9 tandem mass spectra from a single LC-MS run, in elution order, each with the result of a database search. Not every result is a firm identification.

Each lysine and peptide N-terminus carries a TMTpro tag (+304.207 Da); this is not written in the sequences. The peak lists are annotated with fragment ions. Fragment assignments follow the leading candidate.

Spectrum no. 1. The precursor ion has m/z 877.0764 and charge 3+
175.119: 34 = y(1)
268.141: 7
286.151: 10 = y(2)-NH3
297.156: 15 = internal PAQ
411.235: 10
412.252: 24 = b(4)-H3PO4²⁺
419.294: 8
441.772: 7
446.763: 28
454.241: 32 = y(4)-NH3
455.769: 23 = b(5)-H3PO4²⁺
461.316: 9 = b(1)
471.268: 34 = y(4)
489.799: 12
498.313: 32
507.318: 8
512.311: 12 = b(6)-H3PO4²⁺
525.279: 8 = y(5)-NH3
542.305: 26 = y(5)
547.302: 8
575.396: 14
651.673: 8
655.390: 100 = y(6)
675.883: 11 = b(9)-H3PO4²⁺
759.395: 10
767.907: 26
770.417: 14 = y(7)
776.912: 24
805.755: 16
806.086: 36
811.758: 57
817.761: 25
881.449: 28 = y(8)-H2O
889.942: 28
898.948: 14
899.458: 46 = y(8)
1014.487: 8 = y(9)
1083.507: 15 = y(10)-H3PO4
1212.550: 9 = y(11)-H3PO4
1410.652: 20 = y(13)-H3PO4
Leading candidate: RRHS[Phospho]SLPTES[Phospho]DEDIAPAQR (very likely, 90%); else RRHSS[Phospho]LPTES[Phospho]DEDIAPAQR (long shot, 5%)
Mods: phosphorylation on S4 and phosphorylation on S10
Mass error: +2.1 ppm
Matched intensity: 56%
Observed mass: 2628.207 Da

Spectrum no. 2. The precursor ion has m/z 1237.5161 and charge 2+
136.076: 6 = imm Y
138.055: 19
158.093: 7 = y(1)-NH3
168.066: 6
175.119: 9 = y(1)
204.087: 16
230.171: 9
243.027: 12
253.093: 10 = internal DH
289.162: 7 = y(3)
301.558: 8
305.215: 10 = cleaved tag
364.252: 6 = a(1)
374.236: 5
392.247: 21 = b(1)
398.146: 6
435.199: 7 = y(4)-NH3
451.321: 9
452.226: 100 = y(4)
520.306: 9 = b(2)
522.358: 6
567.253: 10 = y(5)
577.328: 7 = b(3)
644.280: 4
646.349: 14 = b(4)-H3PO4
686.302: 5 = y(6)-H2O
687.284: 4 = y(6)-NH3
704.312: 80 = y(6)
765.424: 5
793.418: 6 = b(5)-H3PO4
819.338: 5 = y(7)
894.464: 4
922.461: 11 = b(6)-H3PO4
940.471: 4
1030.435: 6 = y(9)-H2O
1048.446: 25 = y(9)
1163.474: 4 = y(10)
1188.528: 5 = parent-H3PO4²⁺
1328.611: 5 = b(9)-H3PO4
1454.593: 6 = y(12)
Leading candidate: SQGS[Phospho]FEYQDTQDHDYGGR (near certain, 99%)
Mods: phosphorylation on S4
Mass error: +1.3 ppm
Matched intensity: 77%
Observed mass: 2473.018 Da

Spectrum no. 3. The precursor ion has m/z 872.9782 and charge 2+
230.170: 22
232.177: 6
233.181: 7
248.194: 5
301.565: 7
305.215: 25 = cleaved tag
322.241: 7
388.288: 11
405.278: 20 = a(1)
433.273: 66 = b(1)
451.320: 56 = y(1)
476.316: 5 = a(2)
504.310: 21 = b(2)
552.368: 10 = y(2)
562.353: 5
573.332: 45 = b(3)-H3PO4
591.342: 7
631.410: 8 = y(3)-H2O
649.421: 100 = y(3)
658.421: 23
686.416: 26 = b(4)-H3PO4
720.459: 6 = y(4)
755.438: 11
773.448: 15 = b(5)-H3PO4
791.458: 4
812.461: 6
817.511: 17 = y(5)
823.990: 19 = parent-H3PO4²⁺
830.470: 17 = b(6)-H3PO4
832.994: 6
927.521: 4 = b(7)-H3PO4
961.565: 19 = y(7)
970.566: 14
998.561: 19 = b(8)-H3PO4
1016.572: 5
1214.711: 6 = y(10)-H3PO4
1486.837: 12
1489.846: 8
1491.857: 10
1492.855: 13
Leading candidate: QAS[Phospho]ISGPAPTK (very likely, 95%)
Mods: phosphorylation on S3
Mass error: +0.1 ppm
Matched intensity: 73%
Observed mass: 1743.942 Da

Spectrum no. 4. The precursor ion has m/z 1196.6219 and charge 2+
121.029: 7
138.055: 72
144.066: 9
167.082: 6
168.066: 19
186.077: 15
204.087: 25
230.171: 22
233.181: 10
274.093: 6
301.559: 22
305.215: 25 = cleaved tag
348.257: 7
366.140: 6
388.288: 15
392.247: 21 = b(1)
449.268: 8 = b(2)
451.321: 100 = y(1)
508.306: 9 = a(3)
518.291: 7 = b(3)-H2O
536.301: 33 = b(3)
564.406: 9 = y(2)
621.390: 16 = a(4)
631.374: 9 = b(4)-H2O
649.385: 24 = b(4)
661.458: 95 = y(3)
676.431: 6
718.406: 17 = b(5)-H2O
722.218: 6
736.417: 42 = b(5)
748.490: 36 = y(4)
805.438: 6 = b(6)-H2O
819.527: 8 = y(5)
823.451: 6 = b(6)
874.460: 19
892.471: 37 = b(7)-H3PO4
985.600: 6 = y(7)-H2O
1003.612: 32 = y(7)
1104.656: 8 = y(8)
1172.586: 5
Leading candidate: SGSLSSS[Phospho]PSNTPSASPLK (very likely, 95%)
Mods: phosphorylation on S7
Mass error: +4.7 ppm
Matched intensity: 67%
Observed mass: 2391.229 Da

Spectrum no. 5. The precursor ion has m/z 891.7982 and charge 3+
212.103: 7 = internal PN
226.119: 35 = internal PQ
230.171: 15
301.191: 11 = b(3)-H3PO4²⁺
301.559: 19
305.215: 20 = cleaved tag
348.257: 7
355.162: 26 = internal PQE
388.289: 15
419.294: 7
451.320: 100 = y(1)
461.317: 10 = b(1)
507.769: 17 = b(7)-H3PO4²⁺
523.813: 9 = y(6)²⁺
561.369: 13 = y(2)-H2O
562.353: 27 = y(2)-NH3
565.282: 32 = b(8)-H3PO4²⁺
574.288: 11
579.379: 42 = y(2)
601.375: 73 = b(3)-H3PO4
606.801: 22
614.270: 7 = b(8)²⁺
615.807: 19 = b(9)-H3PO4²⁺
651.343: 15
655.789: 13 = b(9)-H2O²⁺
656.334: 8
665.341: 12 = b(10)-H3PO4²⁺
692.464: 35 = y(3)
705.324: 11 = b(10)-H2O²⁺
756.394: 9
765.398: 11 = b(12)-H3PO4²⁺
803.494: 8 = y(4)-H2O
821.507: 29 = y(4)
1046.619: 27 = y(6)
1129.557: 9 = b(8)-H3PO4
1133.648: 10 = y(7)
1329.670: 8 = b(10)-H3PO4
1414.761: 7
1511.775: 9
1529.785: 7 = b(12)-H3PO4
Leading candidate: RAS[Phospho]PNSDDTVLSPQELQK (near certain, 98%)
Mods: phosphorylation on S3
Mass error: +2.2 ppm
Matched intensity: 81%
Observed mass: 2672.373 Da

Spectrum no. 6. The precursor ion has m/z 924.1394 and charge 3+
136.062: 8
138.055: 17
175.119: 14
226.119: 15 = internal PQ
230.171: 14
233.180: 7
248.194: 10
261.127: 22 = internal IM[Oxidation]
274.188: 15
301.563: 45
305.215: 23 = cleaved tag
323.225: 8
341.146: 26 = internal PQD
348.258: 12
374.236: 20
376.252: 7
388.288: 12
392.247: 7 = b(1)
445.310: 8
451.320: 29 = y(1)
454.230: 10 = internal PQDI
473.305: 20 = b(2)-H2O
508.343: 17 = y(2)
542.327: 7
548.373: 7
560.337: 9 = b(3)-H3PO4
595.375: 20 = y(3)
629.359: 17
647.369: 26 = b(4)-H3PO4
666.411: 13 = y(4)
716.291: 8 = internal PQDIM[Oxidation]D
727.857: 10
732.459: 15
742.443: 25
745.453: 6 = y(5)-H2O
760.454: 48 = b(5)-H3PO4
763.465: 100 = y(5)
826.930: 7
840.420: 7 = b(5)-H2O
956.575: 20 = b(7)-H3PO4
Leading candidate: SVS[Phospho]SIPVPQDIM[Oxidation]DTHPASGK (toss-up, 55%); else S[Phospho]VSSIPVPQDIM[Oxidation]DTHPASGK (long shot, 35%); else SVSS[Phospho]IPVPQDIM[Oxidation]DTHPASGK (long shot, 10%)
Observed mass: 2769.396 Da

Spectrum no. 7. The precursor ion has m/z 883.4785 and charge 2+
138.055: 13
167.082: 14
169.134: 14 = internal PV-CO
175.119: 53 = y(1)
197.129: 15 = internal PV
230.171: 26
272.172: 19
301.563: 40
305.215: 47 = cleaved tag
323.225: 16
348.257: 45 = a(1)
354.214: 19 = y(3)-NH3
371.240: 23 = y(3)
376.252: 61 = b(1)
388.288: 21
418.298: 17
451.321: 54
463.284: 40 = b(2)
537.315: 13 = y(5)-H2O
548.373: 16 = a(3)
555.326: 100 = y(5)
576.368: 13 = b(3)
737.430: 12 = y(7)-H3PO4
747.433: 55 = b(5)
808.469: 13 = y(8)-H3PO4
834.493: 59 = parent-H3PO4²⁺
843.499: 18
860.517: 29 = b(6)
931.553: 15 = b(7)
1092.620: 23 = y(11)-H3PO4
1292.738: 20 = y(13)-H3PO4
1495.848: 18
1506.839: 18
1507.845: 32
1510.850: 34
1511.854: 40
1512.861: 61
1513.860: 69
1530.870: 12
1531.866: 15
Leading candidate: ASIGNIALS[Phospho]PSPVR (near certain, 98%)
Mods: phosphorylation on S9
Mass error: -2.0 ppm
Matched intensity: 56%
Observed mass: 1764.942 Da

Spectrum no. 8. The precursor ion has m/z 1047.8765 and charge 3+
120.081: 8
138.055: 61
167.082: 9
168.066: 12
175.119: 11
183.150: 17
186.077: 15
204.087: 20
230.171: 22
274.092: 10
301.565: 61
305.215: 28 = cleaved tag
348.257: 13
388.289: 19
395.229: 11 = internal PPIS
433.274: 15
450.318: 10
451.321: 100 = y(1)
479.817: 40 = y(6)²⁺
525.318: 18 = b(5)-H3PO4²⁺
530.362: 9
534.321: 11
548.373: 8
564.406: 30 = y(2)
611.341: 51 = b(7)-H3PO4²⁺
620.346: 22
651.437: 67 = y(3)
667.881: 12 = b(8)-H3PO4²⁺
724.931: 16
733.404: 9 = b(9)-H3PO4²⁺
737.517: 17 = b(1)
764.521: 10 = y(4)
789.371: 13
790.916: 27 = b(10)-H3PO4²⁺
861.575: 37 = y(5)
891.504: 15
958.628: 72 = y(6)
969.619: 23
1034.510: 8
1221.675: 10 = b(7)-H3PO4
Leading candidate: KAGS[Phospho]DGDIMDSSTETPPISIK (near certain, 99%)
Mods: phosphorylation on S4
Mass error: -1.8 ppm
Matched intensity: 56%
Observed mass: 3140.608 Da

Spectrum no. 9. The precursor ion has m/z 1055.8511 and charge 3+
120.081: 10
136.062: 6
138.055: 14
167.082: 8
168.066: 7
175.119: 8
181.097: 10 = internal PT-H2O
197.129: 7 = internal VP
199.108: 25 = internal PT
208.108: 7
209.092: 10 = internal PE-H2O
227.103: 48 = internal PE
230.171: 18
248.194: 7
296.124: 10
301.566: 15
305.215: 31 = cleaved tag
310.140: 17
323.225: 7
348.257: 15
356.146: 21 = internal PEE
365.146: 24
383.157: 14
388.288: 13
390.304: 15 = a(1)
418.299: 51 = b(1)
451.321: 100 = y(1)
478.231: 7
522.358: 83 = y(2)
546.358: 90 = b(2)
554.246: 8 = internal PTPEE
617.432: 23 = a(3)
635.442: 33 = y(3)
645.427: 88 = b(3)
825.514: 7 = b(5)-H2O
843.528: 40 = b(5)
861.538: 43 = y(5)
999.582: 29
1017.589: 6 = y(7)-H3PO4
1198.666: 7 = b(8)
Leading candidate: LQVPTPEEMSNLT[Phospho]PESS[Phospho]PELAK (toss-up, 50%); else LQVPTPEEMS[Phospho]NLTPESS[Phospho]PELAK (long shot, 20%); else LQVPTPEEMSNLT[Phospho]PES[Phospho]SPELAK (long shot, 10%); else something else (long shot, 20%)
Observed mass: 3164.531 Da

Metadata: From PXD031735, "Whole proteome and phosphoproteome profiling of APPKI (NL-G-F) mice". Species of origin: Mus musculus. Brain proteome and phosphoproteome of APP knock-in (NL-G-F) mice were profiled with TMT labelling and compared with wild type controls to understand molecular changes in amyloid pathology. Brains lysed, digested, labeled with 16 TMT tags and pooled; basic pH RP fractionation, 95% phosphopeptide enrichment and 5% whole proteome; nano-LC 2.5 h (proteome) or 4 h (phospho) gradient on Q Exactive HF. The sample: material: brain. Peptides were generated by digestion with trypsin. The peptide ions were fragmented by HCD; the mass spectrometer was Q Exactive HF.